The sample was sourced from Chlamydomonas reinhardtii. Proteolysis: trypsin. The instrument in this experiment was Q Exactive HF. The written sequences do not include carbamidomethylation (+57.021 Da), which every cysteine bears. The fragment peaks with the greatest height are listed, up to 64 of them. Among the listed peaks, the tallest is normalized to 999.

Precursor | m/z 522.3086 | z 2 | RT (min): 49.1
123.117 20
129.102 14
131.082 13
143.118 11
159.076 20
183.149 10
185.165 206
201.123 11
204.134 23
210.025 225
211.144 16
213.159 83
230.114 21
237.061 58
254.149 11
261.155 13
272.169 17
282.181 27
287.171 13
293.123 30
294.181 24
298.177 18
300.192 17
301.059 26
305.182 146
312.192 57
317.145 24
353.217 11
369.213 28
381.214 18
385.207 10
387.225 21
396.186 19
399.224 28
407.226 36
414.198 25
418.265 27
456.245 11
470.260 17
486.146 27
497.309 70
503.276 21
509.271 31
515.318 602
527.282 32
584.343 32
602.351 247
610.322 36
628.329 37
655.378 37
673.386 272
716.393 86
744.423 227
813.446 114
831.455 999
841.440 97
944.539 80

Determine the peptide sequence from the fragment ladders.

Converting the precursor at m/z 522.3086 (2+) to neutral mass gives 1042.603 Da.

Starting from water plus a proton (19.018), the y series reads from the C-terminus:
y2 204.134: +185.116 = a gap (could be G + K, in either order)
y3 305.182: +101.048 = T
y4 418.265: +113.083 = L/I
y5 515.318: +97.053 = P
y6 602.351: +87.033 = S
y7 673.386: +71.035 = A
y8 744.423: +71.037 = A
y9 831.455: +87.032 = S
y10 944.539: +113.084 = L/I
Gap from the last y ion to MH+: 99.07 = V

b series | from N-terminus | start H+ (1.007):
b2 213.159: +212.152 = a gap (could be L/I + V, in either order)
b3 300.192: +87.033 = S

From these steps alone: VLSAASPLT<185.116>. Each L may be isoleucine.

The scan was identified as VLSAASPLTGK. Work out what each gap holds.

GK weighs 185.116, for the gap of 185.116.
Whole peptide: calculated 1042.602 Da, measured 1042.603.

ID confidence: 99%
Fragment ions:
| m/z | ion |
|---|---|
| 129.102 | y(1)-H2O |
| 131.082 | int SA-CO |
| 159.076 | int SA |
| 183.149 | int PL-CO |
| 185.165 | a(2) |
| 201.123 | int LS |
| 204.134 | y(2) |
| 211.144 | int PL |
| 213.159 | b(2) |
| 230.114 | int SAA |
| 282.181 | b(3)-H2O |
| 287.171 | y(3)-H2O |
| 294.181 | int PLT-H2O |
| 298.177 | int SPL |
| 300.192 | b(3) |
| 305.182 | y(3) |
| 312.192 | int PLT |
| 317.145 | int SAAS |
| 353.217 | b(4)-H2O |
| 369.213 | int ASPL |
| 399.224 | int SPLT |
| 407.226 | y(9)-H2O 2+ |
| 418.265 | y(4) |
| 497.309 | y(5)-H2O |
| 515.318 | y(5) |
| 584.343 | y(6)-H2O |
| 602.351 | y(6) |
| 655.378 | y(7)-H2O |
| 673.386 | y(7) |
| 744.423 | y(8) |
| 813.446 | y(9)-H2O |
| 831.455 | y(9) |
| 944.539 | y(10) |